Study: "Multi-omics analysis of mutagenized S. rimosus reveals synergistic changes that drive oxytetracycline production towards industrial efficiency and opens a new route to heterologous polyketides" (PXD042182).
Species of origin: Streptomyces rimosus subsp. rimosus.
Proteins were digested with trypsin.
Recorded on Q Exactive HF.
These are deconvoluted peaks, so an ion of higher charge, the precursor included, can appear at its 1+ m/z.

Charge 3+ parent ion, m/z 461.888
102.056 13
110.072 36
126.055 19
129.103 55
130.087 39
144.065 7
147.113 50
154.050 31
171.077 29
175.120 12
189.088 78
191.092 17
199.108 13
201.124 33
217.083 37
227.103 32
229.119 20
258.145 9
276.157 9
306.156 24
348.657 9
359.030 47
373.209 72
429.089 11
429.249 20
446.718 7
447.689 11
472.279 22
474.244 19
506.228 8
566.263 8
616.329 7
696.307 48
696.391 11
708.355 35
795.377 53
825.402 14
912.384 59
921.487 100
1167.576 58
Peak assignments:
  147.113 y1 +K
  276.157 y2 +E
  373.209 y3 +P
  472.279 y4 +V
  1167.576 y10
  217.083 b2 +SE
  912.384 b8
  506.228 b9^2+ +V
  129.103 y1-H2O
  130.087 y1-NH3
  258.145 y2-H2O
  447.689 b8-H2O^2+
  189.088 a2
  199.108 internal PE-CO
  227.103 internal PE
  102.056 imm E
  110.072 imm H
Peptide call: SETGRHEDVPEK, probable
Chemical formula: C56H90N18O23
Explained intensity: 51%
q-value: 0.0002
Species: Streptomyces rimosus
Precursor neutral mass: 1382.642 Da